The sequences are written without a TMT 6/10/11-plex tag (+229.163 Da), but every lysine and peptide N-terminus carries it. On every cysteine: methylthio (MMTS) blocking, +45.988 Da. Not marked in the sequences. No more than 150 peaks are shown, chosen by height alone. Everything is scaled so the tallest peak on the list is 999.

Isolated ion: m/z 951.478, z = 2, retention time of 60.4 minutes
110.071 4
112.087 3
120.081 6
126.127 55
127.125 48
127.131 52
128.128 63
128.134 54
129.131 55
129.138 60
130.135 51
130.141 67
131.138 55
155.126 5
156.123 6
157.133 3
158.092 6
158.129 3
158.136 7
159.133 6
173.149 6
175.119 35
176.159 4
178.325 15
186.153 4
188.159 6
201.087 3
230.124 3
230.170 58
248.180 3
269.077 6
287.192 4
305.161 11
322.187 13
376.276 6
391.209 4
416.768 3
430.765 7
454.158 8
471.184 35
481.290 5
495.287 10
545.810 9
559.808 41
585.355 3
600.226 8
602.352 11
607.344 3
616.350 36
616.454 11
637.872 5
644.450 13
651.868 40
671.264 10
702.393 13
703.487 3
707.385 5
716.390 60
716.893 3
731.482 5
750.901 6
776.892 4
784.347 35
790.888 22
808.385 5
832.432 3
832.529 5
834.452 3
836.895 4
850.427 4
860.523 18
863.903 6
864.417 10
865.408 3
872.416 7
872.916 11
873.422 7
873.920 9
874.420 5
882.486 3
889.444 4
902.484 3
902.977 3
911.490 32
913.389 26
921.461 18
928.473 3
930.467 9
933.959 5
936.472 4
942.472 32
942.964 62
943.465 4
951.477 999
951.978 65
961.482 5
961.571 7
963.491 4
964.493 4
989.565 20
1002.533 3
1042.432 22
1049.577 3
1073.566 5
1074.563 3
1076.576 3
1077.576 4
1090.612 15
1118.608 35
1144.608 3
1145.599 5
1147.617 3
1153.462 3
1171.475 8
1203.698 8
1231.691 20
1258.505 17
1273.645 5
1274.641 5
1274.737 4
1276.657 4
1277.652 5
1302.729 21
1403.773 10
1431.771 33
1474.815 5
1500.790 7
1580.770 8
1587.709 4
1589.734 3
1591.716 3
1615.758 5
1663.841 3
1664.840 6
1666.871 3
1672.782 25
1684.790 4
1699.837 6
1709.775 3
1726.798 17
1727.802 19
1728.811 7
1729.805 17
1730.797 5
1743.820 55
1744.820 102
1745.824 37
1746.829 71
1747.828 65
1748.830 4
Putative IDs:
1. GKSEEELAECFR (prob. 0.99)
Chemical formula: C75[13C]8H134N18[15N]2O26S2; Theoretical neutral mass: 1900.9429 Da; Share of listed intensity explained: 75%; Residues whose order the peaks leave open: none
Fragment assignments: 175.12 (y1), 322.19 (y2), 471.18 (y3), 600.23 (y4), 671.26 (y5), 784.35 (y6), 913.39 (y7), 1042.43 (y8), 1171.48 (y9), 1258.51 (y10), 1615.76 (y11), 808.39 (y11++), 287.19 (b1), 644.45 (b2), 731.48 (b3), 860.52 (b4), 989.57 (b5), 1118.61 (b6), 559.81 (b6++), 1231.69 (b7), 616.35 (b7++), 1302.73 (b8), 651.87 (b8++), 1431.77 (b9), 716.39 (b9++), 1580.77 (b10), 790.89 (b10++), 864.42 (b11++), 158.09 (y1-NH3), 305.16 (y2-NH3), 454.16 (y3-NH3), 1153.46 (y9-H2O), 607.34 (b7-H2O++), 707.39 (b9-H2O++), 616.45 (a2), 703.49 (a3), 832.53 (a4), 961.57 (a5), 1090.61 (a6), 1203.70 (a7), 1274.74 (a8), 1403.77 (a9), 942.47 (prec-H2O++), 942.96 (prec-NH3++), 951.48 (prec++), 201.09 (internal AE), 112.09 (R-NH3 immonium), 120.08 (F immonium), 230.17 (intact tag), 126.13 (tag reporter), 127.13 (tag reporter), 127.13 (tag reporter), 128.13 (tag reporter), 128.13 (tag reporter), 129.13 (tag reporter), 129.14 (tag reporter), 130.14 (tag reporter), 130.14 (tag reporter), 131.14 (tag reporter), 716.89 (b9++ isotope), 943.47 (prec-NH3++ isotope), 951.98 (prec++ isotope)

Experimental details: The sample was obtained from Mus musculus. The sample: strain: C57BL/6J; material: quadriceps muscle; extract: TiO2 phosphopeptide enrichment (acetyl-lysine flow-through); sex: female; mixed groups: young, aged, aged + Corylin, pooled reference. Protease: trypsin. Data acquired on Orbitrap Fusion Lumos.